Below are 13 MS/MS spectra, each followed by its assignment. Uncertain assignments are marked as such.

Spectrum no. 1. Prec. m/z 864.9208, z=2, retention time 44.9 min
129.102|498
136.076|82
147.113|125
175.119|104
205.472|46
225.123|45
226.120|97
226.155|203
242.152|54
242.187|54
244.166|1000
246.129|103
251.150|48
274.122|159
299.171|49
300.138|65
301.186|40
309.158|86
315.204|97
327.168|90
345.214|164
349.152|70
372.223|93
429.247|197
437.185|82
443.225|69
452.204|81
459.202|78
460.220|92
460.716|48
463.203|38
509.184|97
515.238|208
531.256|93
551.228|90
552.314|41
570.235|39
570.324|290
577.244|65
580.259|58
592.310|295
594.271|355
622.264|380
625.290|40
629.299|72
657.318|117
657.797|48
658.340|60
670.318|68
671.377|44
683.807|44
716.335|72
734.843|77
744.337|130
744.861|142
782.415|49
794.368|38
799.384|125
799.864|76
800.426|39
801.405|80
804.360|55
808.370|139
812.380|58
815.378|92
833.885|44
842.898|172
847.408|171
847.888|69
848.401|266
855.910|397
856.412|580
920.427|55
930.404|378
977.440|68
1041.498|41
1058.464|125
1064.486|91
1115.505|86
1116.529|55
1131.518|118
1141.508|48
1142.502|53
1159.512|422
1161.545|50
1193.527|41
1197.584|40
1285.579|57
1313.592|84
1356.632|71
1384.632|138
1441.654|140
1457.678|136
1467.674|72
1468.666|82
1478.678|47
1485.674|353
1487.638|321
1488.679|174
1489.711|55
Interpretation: RWD[+57.0215]QTADQTPGATPK
Match probability: 45%
Other possibilities: [+57.0215]-RWDQTADQTPGATPK (15%); anything else (40%)
The site of the modification is ambiguous.
Peak identities, assuming the first: 147.11: y1; 244.17: y2; 345.21: y3; 570.32: y6; 671.38: y7; 515.24: b3; 744.34: b5; 815.38: b6; 930.40: b7; 1058.46: b8; 1159.51: b9; 580.26: b9++; 1313.59: b11; 1384.63: b12; 1485.67: b13; 129.10: y1-H2O; 226.16: y2-H2O; 552.31: y6-H2O; 782.42: y8-NH3; 1197.58: y12-NH3; 625.29: b4-H2O; 1141.51: b9-H2O; 1142.50: b9-NH3; 683.81: b12-H2O++; 1467.67: b13-H2O; 1468.67: b13-NH3; 1131.52: a9; 1356.63: a12; 1457.68: a13; 855.91: p-H2O++; 856.41: p-NH3++; 226.12: int PGA; 309.16: int QTP-H2O; 327.17: int QTP

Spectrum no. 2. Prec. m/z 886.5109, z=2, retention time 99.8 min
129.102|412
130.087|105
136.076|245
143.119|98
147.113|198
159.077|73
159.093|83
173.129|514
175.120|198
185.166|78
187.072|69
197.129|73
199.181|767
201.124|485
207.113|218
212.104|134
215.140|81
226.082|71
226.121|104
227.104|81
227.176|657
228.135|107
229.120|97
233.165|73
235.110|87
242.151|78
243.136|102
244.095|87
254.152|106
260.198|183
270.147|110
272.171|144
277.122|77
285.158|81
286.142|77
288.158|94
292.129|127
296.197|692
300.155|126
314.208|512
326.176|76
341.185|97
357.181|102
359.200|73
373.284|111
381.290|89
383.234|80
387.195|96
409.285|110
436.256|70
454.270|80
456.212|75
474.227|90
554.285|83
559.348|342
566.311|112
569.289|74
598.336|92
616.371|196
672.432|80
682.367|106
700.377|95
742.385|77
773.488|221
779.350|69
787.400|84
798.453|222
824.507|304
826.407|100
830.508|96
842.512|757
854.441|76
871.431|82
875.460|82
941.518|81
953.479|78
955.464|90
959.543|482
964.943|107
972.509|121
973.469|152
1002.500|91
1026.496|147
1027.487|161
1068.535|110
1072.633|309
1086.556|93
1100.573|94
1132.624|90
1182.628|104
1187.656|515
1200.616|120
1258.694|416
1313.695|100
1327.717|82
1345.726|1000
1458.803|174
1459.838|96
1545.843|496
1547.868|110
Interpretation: ILSISADIE[+57.0215]TIGEILK
Match probability: 65%
Other possibilities: ILSISADIETIGE[+57.0215]ILK (10%); anything else (25%)
The site of the modification is ambiguous.
Peak identities, assuming the first: 147.11: y1; 260.20: y2; 373.28: y3; 559.35: y5; 672.43: y6; 773.49: y7; 959.54: y8; 1072.63: y9; 1187.66: y10; 1258.69: y11; 1345.73: y12; 1458.80: y13; 1545.84: y14; 227.18: b2; 314.21: b3; 1100.57: b10; 129.10: y1-H2O; 130.09: y1-NH3; 1327.72: y12-H2O; 296.20: b3-H2O; 409.29: b4-H2O; 199.18: a2; 159.08: int SA; 173.13: int LS-CO; 187.07: int AD; 197.13: int TI-H2O; 201.12: int LS; 215.14: int TI; 229.12: int DI; 243.14: int EI; 270.15: int SIS-H2O; 288.16: int SIS; 300.16: int IE[+57.0215]

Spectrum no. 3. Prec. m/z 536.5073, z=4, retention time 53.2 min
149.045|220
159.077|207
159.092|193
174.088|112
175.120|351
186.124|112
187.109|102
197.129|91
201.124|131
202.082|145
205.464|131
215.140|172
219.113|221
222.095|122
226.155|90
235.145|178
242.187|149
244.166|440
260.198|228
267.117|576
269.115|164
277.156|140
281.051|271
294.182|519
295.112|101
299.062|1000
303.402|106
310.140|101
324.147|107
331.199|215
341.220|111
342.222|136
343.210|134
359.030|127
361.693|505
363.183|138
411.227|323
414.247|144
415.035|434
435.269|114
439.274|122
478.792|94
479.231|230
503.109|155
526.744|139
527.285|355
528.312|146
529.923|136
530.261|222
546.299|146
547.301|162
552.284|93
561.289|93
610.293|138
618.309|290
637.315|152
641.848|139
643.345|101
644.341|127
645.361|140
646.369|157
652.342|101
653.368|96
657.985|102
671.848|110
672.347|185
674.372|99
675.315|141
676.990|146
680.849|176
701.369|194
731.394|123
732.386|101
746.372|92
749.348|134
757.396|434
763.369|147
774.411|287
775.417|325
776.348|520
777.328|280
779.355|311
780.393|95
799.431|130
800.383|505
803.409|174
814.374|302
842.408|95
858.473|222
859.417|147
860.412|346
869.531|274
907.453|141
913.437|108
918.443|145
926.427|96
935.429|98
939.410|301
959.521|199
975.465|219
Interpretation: GGSGSHNWGTVK[+57.0215]DELTESPK
Match probability: 20%
Other possibilities: GGSGSHNWGTVKDELTE[+57.0215]SPK (20%); GGSGSHNWGTVKD[+57.0215]ELTESPK (20%); GGSGSHNWGTVKDE[+57.0215]LTESPK (10%); anything else (30%)
The site of the modification is ambiguous.
Peak identities, assuming the first: 244.17: y2; 331.20: y3; 561.29: y5; 674.37: y6; 803.41: y7; 918.44: y8; 552.28: y9++; 652.34: y11++; 680.85: y12++; 676.99: y18+++; 202.08: b3; 226.16: y2-H2O; 671.85: y12-H2O++; 174.09: a3; 159.09: imm W

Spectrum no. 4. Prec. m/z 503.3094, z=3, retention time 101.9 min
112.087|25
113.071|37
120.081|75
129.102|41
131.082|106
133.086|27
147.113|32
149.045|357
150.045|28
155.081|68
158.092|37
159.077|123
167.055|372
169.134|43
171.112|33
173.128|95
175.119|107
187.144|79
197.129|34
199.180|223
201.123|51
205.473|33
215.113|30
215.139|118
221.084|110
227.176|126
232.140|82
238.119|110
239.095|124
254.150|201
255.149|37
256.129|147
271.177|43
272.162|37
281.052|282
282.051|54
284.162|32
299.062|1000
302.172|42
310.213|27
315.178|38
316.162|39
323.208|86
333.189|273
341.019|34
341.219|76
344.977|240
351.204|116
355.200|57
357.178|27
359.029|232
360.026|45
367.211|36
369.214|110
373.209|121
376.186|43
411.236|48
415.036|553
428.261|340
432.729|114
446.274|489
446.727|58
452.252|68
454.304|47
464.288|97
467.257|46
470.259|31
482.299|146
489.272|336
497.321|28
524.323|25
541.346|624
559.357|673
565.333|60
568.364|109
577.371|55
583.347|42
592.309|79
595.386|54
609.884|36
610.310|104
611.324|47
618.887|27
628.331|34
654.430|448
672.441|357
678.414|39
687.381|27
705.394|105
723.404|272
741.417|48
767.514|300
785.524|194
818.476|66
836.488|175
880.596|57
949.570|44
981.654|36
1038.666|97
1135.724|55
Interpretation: unidentified

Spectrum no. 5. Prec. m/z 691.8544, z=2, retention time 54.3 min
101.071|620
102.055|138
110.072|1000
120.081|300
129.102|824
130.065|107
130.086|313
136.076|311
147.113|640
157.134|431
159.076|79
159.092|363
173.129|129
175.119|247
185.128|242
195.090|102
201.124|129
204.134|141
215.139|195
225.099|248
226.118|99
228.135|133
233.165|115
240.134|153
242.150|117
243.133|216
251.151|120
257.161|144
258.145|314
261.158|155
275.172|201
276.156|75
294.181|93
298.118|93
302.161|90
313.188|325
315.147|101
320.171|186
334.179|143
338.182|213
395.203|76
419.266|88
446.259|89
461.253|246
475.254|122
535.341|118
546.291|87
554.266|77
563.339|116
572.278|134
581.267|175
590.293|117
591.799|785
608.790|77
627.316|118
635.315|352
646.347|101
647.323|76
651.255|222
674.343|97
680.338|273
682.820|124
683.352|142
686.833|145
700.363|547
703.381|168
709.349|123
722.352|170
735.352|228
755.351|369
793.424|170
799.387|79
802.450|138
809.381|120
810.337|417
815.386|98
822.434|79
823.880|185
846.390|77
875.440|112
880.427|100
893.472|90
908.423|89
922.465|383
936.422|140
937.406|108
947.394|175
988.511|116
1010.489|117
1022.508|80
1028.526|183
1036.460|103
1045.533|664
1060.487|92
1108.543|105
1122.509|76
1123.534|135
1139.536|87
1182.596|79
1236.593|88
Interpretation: ISHGE[+57.0215]VLEWQK
Match probability: 90%
Chemical formula: C62H95N17O19
Matched intensity: 48%
Species: Homo sapiens
Residues whose order the peaks leave open: none
Peak identities: 147.11: y1; 275.17: y2; 461.25: y3; 590.29: y4; 703.38: y5; 802.45: y6; 988.51: y7; 1045.53: y8; 1182.60: y9; 591.80: y9++; 635.32: y10++; 201.12: b2; 338.18: b3; 395.20: b4; 581.27: b5; 680.34: b6; 793.42: b7; 922.47: b8; 1108.54: b9; 1236.59: b10; 129.10: y1-H2O; 130.09: y1-NH3; 257.16: y2-H2O; 258.15: y2-NH3; 572.28: y4-H2O; 320.17: b3-H2O; 173.13: a2; 683.35: p-NH3++; 101.07: imm Q; 102.06: imm E; 110.07: imm H; 159.09: imm W

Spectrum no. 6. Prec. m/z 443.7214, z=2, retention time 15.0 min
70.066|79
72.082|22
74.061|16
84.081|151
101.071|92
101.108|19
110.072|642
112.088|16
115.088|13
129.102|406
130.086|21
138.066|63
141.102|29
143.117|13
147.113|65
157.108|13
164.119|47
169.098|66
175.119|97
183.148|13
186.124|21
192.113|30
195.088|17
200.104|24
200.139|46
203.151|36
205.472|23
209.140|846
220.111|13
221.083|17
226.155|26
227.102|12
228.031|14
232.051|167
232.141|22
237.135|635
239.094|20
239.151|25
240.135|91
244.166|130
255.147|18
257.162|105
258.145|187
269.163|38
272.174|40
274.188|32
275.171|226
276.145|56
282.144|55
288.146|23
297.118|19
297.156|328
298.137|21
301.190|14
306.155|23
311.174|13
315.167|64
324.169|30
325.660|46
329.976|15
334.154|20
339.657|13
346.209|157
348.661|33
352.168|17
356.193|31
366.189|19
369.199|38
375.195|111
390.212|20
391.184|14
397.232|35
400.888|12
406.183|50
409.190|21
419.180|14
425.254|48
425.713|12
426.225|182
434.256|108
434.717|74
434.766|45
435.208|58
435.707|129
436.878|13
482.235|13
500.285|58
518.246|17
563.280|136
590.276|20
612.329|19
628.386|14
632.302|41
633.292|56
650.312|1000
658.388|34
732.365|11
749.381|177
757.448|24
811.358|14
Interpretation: HVSHGHGR
Match probability: 99%
Chemical formula: C36H55N17O10
Matched intensity: 53%
Species: Homo sapiens
Residues whose order the peaks leave open: none
Peak identities: 175.12: y1; 232.14: y2; 369.20: y3; 426.23: y4; 563.28: y5; 282.14: y5++; 650.31: y6; 325.66: y6++; 749.38: y7; 375.20: y7++; 237.14: b2; 324.17: b3; 518.25: b5; 157.11: y1-H2O; 409.19: y4-NH3; 632.30: y6-H2O; 633.29: y6-NH3; 366.19: y7-H2O++; 306.16: b3-H2O; 209.14: a2; 434.72: p-H2O++; 435.21: p-NH3++; 195.09: int HG; 419.18: int SHGH; 72.08: imm V; 110.07: imm H; 112.09: imm R-NH3

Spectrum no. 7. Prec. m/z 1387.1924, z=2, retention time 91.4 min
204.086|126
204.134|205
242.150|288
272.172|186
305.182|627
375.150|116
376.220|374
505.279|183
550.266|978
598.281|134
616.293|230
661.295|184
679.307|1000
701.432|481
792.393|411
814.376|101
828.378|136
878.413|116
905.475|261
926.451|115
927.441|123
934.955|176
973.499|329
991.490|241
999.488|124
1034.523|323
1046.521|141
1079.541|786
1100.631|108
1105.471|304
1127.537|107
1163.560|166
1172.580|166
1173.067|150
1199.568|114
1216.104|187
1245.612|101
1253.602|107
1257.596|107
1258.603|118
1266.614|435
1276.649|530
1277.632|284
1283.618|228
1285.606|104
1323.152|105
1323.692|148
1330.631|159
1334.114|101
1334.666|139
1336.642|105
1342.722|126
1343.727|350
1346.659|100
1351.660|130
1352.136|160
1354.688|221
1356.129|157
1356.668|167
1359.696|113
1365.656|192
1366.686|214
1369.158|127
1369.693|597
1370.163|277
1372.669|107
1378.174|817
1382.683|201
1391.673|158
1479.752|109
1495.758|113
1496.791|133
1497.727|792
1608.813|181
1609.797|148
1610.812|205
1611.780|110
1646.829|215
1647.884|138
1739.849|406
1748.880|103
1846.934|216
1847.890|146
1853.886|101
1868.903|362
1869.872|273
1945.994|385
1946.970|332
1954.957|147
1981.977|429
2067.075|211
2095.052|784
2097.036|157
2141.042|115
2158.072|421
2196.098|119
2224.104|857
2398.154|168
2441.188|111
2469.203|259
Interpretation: IQTSGEPDVAERVDLEELIEC[+71.0371]ATGK
Match probability: 90%
Chemical formula: C116H193N31O45S
Matched intensity: 67%
Species: Homo sapiens
Residues whose order the peaks leave open: G5-E6, P7-D8, A10-E11, G24-K25
Peak identities: 204.13: y2; 305.18: y3; 376.22: y4; 550.27: y5; 679.31: y6; 792.39: y7; 905.48: y8; 1034.52: y9; 1163.56: y10; 1276.65: y11; 1391.67: y12; 1646.83: y14; 1846.93: y16; 1945.99: y17; 973.50: y17++; 2158.07: y19; 1079.54: y19++; 1172.58: y21++; 1216.10: y22++; 1266.61: y23++; 1330.63: y24++; 242.15: b2; 616.29: b6; 828.38: b8; 927.44: b9; 1127.54: b11; 1283.62: b12; 1382.68: b13; 1497.73: b14; 1610.81: b15; 1739.85: b16; 1868.90: b17; 934.96: b17++; 1981.98: b18; 991.49: b18++; 2095.05: b19; 2224.10: b20; 2398.15: b21; 1199.57: b21++; 2469.20: b22; 1285.61: b23++; 661.30: y6-H2O; 2141.04: y19-NH3; 1257.60: y23-H2O++; 598.28: b6-H2O; 1365.66: b13-NH3; 2067.08: a19; 2196.10: a20; 2441.19: a22; 1378.17: p-H2O++; 375.15: int TSGE

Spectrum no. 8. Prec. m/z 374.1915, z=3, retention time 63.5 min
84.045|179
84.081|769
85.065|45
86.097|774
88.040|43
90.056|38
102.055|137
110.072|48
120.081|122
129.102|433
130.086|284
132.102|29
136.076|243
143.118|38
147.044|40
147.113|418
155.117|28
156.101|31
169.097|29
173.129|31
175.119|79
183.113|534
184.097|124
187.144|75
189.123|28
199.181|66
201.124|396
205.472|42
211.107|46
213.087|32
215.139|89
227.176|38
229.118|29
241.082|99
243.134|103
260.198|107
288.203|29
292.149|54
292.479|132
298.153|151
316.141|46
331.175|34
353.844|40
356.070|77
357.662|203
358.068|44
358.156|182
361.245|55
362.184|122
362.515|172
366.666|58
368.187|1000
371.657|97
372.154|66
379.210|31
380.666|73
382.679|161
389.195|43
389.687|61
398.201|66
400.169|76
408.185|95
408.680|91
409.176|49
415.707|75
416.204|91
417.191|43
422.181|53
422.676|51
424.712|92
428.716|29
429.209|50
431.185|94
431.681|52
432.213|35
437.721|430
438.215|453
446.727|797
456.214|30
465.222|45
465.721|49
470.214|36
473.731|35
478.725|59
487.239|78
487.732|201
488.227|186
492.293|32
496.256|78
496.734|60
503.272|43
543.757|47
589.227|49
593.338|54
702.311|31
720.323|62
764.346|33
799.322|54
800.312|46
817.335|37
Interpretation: EVPAVPETLK, carrying a calcium ion in place of two protons (+37.947 Da) at an undetermined site
Match probability: 90%
Species: Homo sapiens
Peak identities: 147.11: y1; 260.20: y2; 361.25: y3; 398.20: y7++; 446.73: y8++; 298.15: y8+++; 496.26: y9++; 331.18: y9+++; 229.12: b2; 593.34: b6; 129.10: y1-H2O; 130.09: y1-NH3; 389.20: y7-H2O++; 389.69: y7-NH3++; 437.72: y8-H2O++; 438.22: y8-NH3++; 211.11: b2-H2O; 102.06: a1; 201.12: a2; 368.19: p-H2O+++; 169.10: int PA; 187.14: int TL-CO; 215.14: int TL; 84.05: imm E-H2O; 84.08: imm K-NH3; 86.10: imm L/I

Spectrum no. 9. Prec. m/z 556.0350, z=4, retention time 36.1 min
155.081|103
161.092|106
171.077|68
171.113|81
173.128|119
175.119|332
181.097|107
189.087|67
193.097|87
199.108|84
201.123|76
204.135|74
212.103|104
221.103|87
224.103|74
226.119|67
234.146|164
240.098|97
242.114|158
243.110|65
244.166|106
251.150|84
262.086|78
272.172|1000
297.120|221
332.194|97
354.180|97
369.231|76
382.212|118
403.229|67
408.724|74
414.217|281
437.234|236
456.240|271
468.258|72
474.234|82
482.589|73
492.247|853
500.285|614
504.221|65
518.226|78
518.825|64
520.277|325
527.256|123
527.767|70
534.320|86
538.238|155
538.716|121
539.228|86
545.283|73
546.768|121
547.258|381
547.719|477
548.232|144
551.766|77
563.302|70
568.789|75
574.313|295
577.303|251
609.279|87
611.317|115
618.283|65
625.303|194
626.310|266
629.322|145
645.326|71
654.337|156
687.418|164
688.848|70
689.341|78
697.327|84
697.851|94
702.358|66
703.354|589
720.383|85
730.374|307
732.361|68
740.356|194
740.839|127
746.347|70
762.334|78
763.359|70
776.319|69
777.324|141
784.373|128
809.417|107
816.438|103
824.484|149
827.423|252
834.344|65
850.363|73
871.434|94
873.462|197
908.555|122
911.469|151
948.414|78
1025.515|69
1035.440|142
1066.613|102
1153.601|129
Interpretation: KNQKPSQVN[+0.9840]GAPGSPTEPAGQK
Match probability: 85%
Other possibilities: anything else (15%)
Chemical formula: C93H153N29O34
Matched intensity: 23%
Species: Homo sapiens
Residues whose order the peaks leave open: K1-A11, P12-G13, G20-K22
Peak identities: 332.19: y3; 403.23: y4; 500.29: y5; 629.32: y6; 730.37: y7; 827.42: y8; 414.22: y8++; 1153.60: b11; 577.30: b11++; 654.34: b13++; 697.85: b14++; 611.32: y6-H2O; 809.42: y8-H2O; 697.33: y15-NH3++; 226.12: b2-NH3; 354.18: b3-NH3; 568.79: b11-NH3++; 645.33: b13-H2O++; 688.85: b14-H2O++; 689.34: b14-NH3++; 224.10: int PGS-H2O; 242.11: int PGS; 468.26: int NQKP

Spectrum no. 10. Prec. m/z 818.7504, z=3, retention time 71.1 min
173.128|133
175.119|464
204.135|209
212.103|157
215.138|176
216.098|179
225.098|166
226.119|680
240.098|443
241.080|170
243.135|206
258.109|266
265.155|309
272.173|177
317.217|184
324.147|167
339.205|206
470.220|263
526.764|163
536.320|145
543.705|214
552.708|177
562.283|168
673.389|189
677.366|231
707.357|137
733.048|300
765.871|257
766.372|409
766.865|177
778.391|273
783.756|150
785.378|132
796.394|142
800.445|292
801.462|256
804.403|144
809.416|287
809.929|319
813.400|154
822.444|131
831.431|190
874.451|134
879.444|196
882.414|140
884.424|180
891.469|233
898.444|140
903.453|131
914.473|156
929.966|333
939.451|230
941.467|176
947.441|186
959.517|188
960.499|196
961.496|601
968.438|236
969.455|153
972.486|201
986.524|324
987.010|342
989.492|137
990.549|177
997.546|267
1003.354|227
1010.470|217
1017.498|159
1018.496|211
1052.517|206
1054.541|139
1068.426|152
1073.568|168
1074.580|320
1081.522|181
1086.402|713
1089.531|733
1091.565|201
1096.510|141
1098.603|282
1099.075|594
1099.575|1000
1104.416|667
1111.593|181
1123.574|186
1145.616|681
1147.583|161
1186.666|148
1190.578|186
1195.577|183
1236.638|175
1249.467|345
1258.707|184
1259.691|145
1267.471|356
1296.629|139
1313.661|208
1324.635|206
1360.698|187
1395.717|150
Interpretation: EQPQLTSTC[+71.0371]HIAISNSENLLGK
Match probability: 70%
Other possibilities: anything else (30%)
Peak identities: 204.14: y2; 317.22: y3; 673.39: y6; 874.45: y8; 961.50: y9; 1074.58: y10; 1145.62: y11; 1258.71: y12; 879.44: y16++; 929.97: y17++; 986.52: y18++; 1099.08: y20++; 733.05: y20+++; 258.11: b2; 240.10: b2-H2O; 241.08: b2-NH3; 766.37: b7-H2O; 882.41: b16-H2O++; 947.44: b17-NH3++; 339.21: int PQL; 1099.58: y20++ M+1

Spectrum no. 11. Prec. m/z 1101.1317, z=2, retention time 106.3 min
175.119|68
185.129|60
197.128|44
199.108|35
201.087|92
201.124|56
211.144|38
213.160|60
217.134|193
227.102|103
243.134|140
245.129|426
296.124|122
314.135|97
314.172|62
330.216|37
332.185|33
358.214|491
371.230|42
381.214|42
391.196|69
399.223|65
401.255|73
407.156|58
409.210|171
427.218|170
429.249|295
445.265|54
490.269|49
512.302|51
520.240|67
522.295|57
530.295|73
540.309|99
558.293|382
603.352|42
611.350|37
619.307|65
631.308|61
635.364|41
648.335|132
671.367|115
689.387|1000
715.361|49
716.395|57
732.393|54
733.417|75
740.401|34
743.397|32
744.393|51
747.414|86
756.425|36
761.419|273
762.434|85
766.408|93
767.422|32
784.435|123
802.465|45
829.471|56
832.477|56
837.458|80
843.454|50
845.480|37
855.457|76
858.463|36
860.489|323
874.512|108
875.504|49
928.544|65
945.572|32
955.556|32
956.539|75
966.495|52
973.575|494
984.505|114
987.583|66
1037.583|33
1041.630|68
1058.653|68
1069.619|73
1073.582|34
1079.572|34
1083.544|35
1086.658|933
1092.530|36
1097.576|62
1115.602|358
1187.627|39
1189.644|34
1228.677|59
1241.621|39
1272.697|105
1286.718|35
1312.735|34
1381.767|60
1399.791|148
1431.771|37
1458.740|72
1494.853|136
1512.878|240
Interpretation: LKENYIVLLPESIPFLAEL
Match probability: 95%
Chemical formula: C106H169N21O29
Matched intensity: 70%
Species: Homo sapiens
Residues whose order the peaks leave open: L1-E3, N4-Y5, P10-S12, P14-F15, A17-L19
Peak identities: 332.19: y3; 445.27: y4; 689.39: y6; 802.47: y7; 1115.60: y10; 1228.68: y11; 371.23: b3; 648.34: b5; 761.42: b6; 860.49: b7; 973.58: b8; 1086.66: b9; 1399.79: b12; 1512.88: b13; 243.13: y2-H2O; 314.17: y3-H2O; 1097.58: y10-H2O; 631.31: b5-NH3; 744.39: b6-NH3; 843.45: b7-NH3; 955.56: b8-H2O; 956.54: b8-NH3; 1069.62: b9-NH3; 1381.77: b12-H2O; 1494.85: b13-H2O; 945.57: a8; 185.13: int LA; 199.11: int PE-CO; 201.09: int AE; 201.12: int SI; 211.14: int LP; 213.16: int IV; 217.13: int PF-CO; 227.10: int PE; 245.13: int PF; 296.12: int PES-H2O; 314.14: int PES; 358.21: int IPF; 391.20: int NYI; 407.16: int ENY; 427.22: int LPES; 429.25: int PFLA; 490.27: int NYIV; 520.24: int ENYI; 558.29: int PFLAE

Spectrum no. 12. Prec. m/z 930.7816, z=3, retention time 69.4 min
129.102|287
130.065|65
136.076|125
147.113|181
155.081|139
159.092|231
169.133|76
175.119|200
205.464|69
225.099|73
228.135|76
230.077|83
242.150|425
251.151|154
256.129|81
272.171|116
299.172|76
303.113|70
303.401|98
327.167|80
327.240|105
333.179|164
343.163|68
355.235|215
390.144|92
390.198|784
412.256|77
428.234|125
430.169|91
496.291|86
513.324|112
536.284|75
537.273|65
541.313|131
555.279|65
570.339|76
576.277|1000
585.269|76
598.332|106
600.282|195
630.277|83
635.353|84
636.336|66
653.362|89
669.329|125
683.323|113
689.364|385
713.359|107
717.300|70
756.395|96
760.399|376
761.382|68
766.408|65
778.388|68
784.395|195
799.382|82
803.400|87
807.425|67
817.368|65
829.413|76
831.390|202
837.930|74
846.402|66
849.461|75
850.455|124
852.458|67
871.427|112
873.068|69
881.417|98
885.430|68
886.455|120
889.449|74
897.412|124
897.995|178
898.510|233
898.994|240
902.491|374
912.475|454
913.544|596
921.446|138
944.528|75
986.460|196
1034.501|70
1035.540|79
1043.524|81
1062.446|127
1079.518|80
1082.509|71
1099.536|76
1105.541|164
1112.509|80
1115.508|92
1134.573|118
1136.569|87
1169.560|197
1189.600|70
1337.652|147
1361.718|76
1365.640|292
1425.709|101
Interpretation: LHMSQHYQSGPVPGTAIN[+0.9840]GTLPLSHM[+15.9949]
Match probability: 85%
Other possibilities: LHMSQHYQSGPVPGTAIN[+0.9840]GTLPLSH[+15.9949]M (5%)
The site of the modification is ambiguous.
Chemical formula: C121H188N34O38S2
Matched intensity: 16%
Species: Homo sapiens
Residues whose order the peaks leave open: L1-H2, M3-Y7, Q8-S9, P11-V12, P13-A16, G19-T20, P22-L23, H25-M26
Peak identities, assuming the first: 303.11: y2; 390.14: y3; 600.28: y5; 713.36: y6; 871.43: y8; 986.46: y9; 1099.54: y10; 1425.71: y14; 251.15: b2; 897.41: b7; 1112.51: b9; 585.27: b10++; 1365.64: b12; 683.32: b12++; 846.40: b16++; 536.28: y5-CH4SO; 1082.51: y10-NH3; 1337.65: a12; 136.08: imm Y

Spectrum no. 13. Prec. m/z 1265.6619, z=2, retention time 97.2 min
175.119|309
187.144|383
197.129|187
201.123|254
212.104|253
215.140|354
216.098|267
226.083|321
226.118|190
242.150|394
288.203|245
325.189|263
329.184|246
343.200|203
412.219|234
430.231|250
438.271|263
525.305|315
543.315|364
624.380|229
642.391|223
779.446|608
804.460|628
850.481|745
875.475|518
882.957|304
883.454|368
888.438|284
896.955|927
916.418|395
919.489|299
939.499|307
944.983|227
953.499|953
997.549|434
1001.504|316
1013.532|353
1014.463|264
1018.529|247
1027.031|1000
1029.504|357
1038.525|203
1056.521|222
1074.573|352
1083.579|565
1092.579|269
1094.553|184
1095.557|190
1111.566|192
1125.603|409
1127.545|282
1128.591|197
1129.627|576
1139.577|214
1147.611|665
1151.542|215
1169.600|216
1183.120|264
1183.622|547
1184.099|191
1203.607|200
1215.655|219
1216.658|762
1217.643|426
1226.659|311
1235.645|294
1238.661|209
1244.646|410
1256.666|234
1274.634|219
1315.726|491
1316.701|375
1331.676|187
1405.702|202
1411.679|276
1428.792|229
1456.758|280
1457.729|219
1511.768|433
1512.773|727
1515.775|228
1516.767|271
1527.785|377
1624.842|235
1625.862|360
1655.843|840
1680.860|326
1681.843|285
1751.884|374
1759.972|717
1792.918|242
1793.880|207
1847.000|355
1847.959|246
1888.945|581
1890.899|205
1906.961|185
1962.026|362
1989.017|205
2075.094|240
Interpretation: TISQLVHAFQTTEAQHLFLQAF
Match probability: 90%
Other possibilities: TIQSLVHAFQTTEAQHLFLQAF (10%)
These differ by one swap of neighbours.
Chemical formula: C117H176N30O33
Matched intensity: 49%
Species: Homo sapiens
Residues whose order the peaks leave open: T1-I2, S3-Q4
Peak identities, assuming the first: 875.48: y7; 1074.57: y9; 1203.61: y10; 1405.70: y12; 1680.86: y14; 1751.88: y15; 1888.95: y16; 944.98: y16++; 215.14: b2; 430.23: b4; 543.32: b5; 642.39: b6; 779.45: b7; 850.48: b8; 997.55: b9; 1125.60: b10; 1226.66: b11; 1456.76: b13; 1527.79: b14; 1655.84: b15; 1792.92: b16; 896.96: b16++; 953.50: b17++; 1027.03: b18++; 1083.58: b19++; 1147.61: b20++; 1183.12: b21++; 1515.78: y13-H2O; 1516.77: y13-NH3; 197.13: b2-H2O; 412.22: b4-H2O; 525.31: b5-H2O; 624.38: b6-H2O; 888.44: b16-NH3++; 1018.53: b18-NH3++; 187.14: a2; 1256.67: p-H2O++; 201.12: int IS; 216.10: int SQ; 242.15: int QL; 329.18: int ISQ; 1183.62: b21++ M+1

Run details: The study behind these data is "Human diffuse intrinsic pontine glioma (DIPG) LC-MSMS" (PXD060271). Sample source (organism): Homo sapiens. Sample conditions: material: cells; extract: anti-Flag immunoprecipitation. Digest: trypsin. Note that the data were acquired on Q Exactive HF with HCD fragmentation.